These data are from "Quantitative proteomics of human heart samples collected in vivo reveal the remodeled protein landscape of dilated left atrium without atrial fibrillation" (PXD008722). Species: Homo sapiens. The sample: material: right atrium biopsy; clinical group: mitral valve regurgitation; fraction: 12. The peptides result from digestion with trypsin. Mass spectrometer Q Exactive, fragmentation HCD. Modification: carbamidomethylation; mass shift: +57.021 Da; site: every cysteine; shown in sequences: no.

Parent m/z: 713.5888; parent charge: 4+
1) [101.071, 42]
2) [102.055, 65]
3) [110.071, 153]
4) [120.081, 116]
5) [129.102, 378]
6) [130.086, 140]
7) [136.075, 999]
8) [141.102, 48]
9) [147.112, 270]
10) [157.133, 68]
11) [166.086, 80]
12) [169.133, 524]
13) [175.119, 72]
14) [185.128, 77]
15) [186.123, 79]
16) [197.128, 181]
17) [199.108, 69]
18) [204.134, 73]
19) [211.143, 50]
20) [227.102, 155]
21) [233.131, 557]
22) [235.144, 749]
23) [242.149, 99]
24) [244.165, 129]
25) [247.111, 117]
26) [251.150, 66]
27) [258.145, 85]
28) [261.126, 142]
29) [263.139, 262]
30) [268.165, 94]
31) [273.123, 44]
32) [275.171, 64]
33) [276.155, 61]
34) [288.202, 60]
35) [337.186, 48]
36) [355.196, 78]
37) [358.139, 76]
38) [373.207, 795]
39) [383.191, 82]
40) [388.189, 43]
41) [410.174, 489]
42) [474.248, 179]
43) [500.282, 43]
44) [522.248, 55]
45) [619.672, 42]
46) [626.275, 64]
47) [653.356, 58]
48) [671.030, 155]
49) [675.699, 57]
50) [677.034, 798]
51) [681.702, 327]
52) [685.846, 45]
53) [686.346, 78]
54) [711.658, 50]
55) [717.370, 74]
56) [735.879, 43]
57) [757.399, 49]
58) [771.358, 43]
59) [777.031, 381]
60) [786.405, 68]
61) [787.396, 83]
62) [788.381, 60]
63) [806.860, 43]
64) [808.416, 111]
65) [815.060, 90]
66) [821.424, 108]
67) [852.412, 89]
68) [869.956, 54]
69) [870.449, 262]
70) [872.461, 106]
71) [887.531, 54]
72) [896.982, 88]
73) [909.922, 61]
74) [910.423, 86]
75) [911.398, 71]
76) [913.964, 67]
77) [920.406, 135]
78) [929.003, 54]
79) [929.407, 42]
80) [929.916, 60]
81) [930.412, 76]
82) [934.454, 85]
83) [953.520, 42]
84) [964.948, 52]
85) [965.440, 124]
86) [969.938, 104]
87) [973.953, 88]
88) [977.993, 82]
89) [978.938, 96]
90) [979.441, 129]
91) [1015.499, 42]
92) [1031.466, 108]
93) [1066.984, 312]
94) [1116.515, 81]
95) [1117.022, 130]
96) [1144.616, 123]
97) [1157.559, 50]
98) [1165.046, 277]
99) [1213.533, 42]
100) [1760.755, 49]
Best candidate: YVM(ox)LPVADQDQCIRHYEGSTVPEK - 0.99
Modified residues: oxidation on M3; Molecular formula: C123H191N33O41S2; Calculated mass: 2850.3317 Da; Mass error: -2.0 ppm; Explained intensity: 60%; Bond coverage: 14 of 23; Source protein: Haptoglobin (HP, P00738); Organism: Homo sapiens; Precursor neutral mass: 2850.326 Da; Order taken from the database: Y1-V2, C12-E17, G18-V21
Annotated peaks:
* 136.075 = imm Y
* 373.207 = y_3
* 235.144 = a_2
* 233.131 = int. M(ox)L-CO
* 169.133 = int. PV-CO
* 410.174 = b_3
* 777.031 = y_20 3+
* 129.102 = y_1-H2O
* 1066.984 = y_18 2+
* 1165.046 = y_20 2+
* 147.112 = y_1
* 263.139 = b_2
* 197.128 = int. PV
* 227.102 = int. PE
* 110.071 = imm H
* 261.126 = int. M(ox)L
* 130.086 = y_1-NH3
* 1117.022 = y_19 2+ 13C
* 965.440 = y_16-NH3 2+
* 247.111 = int. VM(ox)
* 1031.466 = y_17 2+
* 268.165 = int. PVA
* 852.412 = y_14 2+
* 973.953 = y_16 2+
* 910.423 = y_15 2+ 13C
* 258.145 = y_2-H2O
* 383.191 = int. PVAD
* 1116.515 = y_19 2+
* 355.196 = y_3-H2O
* 717.370 = y_7
* 199.108 = int. PE-CO
* 102.055 = imm E
* 626.275 = int. PVADQD
* 909.922 = y_15 2+
* 276.155 = y_2
* 788.381 = y_13 2+
* 964.948 = y_16-H2O 2+
* 211.143 = int. LP
* 711.658 = y_18 3+
* 101.071 = imm Q